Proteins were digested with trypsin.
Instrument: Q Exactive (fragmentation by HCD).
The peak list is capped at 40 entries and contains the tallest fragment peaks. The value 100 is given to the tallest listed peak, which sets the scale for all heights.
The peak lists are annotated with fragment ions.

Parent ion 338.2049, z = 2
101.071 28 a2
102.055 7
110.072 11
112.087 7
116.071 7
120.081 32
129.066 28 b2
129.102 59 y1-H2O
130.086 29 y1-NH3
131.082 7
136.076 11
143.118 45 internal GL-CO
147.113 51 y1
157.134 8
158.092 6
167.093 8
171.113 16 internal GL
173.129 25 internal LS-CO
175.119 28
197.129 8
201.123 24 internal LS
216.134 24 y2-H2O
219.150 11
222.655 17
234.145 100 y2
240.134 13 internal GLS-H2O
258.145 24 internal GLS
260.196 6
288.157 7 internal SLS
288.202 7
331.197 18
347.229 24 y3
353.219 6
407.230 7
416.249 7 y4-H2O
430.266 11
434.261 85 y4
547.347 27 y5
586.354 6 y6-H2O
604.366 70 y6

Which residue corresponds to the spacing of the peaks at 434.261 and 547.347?
They sit 113.086 apart, and that matches leucine or isoleucine (L/I) (residue mass 113.084).

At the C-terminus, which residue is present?
K, lysine.

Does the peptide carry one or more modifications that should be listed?
No, none.

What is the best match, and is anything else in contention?
AGLSLSK, probability 99%

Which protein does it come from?
Uncharacterized protein (D9Q98_005489, A0A9D4TLX4), residues 91 to 97.

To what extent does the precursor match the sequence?
With a calculated m/z of 338.2054, the error comes to -1.5 ppm.